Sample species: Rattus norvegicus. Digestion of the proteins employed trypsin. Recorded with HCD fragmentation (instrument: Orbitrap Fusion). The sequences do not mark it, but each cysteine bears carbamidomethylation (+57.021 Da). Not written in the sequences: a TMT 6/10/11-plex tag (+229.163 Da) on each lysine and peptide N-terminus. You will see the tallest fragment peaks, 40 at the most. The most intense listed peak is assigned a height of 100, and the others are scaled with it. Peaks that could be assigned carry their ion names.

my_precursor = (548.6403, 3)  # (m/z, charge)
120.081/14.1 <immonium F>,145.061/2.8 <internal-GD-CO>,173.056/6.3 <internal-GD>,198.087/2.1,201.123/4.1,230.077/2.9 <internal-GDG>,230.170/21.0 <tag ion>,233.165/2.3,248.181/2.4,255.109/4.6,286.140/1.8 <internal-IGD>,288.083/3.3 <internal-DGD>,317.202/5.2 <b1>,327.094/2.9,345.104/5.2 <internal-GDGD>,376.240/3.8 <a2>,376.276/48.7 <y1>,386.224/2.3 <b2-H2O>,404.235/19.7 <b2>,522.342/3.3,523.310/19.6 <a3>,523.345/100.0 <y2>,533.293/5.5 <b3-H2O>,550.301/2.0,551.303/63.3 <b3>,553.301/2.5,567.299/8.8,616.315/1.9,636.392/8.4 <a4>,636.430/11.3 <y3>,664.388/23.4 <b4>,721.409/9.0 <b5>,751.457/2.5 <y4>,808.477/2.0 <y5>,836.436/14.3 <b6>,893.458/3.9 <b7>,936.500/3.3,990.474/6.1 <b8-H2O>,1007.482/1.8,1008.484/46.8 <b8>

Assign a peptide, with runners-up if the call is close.
SSFIGDGDIFK
Certainty: almost certain